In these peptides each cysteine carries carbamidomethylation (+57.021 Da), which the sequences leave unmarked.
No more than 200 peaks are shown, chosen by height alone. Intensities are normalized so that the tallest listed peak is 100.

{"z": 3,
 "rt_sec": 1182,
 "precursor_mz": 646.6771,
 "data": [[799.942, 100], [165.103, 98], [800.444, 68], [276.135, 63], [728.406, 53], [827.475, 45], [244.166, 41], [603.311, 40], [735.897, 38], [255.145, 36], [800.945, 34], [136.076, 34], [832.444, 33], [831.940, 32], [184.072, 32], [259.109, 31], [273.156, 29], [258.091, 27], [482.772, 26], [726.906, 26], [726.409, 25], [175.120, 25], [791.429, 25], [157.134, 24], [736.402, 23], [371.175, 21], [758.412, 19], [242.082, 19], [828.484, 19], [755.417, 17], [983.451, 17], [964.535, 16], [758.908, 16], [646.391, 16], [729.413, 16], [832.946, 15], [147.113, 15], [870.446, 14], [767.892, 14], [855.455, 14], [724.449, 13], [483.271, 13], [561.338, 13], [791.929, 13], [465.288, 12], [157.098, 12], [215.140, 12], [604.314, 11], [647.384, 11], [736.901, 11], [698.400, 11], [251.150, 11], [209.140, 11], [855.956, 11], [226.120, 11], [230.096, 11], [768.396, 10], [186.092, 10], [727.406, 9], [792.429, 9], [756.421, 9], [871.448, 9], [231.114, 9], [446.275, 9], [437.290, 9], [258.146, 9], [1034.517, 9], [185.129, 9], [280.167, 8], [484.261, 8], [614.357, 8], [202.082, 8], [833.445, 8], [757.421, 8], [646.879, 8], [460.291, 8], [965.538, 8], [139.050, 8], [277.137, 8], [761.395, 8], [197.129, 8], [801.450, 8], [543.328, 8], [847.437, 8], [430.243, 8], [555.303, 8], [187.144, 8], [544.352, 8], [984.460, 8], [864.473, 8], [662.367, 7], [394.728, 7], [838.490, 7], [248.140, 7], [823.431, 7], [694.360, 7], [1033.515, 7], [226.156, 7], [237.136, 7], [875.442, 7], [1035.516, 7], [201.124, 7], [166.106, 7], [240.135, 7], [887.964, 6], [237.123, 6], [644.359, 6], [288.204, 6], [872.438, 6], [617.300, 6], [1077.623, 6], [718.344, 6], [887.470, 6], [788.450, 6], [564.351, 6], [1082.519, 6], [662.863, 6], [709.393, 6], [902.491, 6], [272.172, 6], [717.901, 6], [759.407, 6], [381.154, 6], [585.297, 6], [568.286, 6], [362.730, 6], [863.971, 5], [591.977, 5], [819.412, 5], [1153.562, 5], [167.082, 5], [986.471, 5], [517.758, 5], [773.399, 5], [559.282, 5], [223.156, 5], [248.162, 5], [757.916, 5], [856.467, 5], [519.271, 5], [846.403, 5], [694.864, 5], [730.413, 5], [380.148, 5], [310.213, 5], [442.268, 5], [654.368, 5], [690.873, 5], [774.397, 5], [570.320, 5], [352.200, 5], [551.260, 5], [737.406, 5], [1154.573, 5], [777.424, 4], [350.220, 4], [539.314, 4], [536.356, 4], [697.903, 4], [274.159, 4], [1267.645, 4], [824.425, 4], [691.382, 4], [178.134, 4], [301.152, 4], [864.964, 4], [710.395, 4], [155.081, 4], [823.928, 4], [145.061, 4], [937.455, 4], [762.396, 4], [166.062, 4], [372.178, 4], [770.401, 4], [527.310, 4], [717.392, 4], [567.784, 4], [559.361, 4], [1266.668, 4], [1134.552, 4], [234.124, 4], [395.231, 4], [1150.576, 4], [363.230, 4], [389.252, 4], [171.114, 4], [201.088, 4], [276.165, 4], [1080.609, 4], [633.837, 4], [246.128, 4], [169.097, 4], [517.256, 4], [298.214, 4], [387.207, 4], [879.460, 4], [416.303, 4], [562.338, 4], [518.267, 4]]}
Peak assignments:
147.113  y1
248.140  a2
259.109  b2-NH3
276.135  b2
277.137  b2 isotope
362.730  y6-CH4SO++
363.230  y6-CH4SO++ isotope
394.728  y6++
395.231  y6++ isotope
416.303  y3
544.352  y4
724.449  y6-CH4SO
726.409  y13-CH4SO++
726.906  y13-CH4SO++ isotope
727.406  y13-CH4SO++ 2nd isotope
758.412  y13++
758.908  y13++ isotope
759.407  y13++ 2nd isotope
788.450  y6
799.942  y14-CH4SO++
800.444  y14-CH4SO++ isotope
800.945  y14-CH4SO++ 2nd isotope
801.450  y14-CH4SO++ 3rd isotope
823.431  y14-NH3++
823.928  y14-NH3++ isotope
824.425  y14-NH3++ 2nd isotope
831.940  y14++
832.444  y14++ isotope
832.946  y14++ 2nd isotope
833.445  y14++ 3rd isotope
838.490  y7-CH4SO
887.470  y15-NH3++
902.491  y7
1150.576  b10
Call: FQFGTGRLENPM(ox)QIRK (highly likely, 90%)
Molecular formula: C85H136N26O24S; Precursor mass error: +7.9 ppm; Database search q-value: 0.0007; Neutral mass: 1937.009 Da; Residues the ladder does not order: F1-Q2, G4-E9, P11-M12, I14-R15
Looks chimeric with: GSGVPCLLAVHQDPSGNTK (3+, m/z 646.32): b2 145.061, b3 202.082, y2 248.162, b4 301.152, y6 603.311, y7 718.344, y8 846.403, y9 983.451, y10 1082.519, y11 1153.562

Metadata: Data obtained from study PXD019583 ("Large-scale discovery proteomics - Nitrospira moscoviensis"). The origin of the sample is Nitrospira moscoviensis. Sample details: strain: M-1; genome: NZ_CP011801.1; material: cells; medium: NOB mineral salts medium with nitrite; setting: membrane bioreactor, steady state; extract: membrane protein fraction (DDM solubilised). The digesting enzyme was trypsin. Mass spectrometer used: Q Exactive.